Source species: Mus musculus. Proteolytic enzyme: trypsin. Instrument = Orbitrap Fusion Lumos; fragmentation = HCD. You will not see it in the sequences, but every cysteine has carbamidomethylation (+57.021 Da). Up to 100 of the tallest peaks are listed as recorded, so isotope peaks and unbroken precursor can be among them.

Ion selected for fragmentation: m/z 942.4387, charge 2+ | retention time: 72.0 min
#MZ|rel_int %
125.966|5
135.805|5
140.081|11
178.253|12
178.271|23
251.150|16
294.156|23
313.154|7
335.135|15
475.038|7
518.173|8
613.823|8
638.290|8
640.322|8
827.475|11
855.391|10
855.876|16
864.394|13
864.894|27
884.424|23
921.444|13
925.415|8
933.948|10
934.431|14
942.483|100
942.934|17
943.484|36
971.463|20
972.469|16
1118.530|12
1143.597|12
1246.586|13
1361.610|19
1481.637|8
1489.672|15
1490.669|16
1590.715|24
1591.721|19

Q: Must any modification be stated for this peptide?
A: Affirmative: carbamylation on the N-terminus.

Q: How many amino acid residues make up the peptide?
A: 16 residues in total.

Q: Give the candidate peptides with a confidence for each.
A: [+43.0058]-LHTQDQFSPFSFSSGR
Probability: 0.85

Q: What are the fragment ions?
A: 1590.715 [y14], 884.424 [y8], 294.156 [b2], 971.463 [y9], 1361.610 [y12], 1591.721 [y14 M+1], 855.876 [y15-NH3++], 972.469 [y9 M+1], 1490.669 [y13 M+1], 1489.672 [y13], 864.394 [y15++], 1246.586 [y11], 1118.530 [y10], 855.391 [b15++], 638.290 [b5]

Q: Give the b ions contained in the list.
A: b2, b5 and b15.

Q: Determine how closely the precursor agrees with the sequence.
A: The m/z calculates to 942.4372, so the error is +1.6 ppm.

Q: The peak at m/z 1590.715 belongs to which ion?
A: Ion: y14. m/z: 1590.715. Corresponds to the last 14 residues (TQDQFSPFSFSSGR), charge 1+.

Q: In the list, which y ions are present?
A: y8, y9, y10, y11, y12, y13, y14 and y15.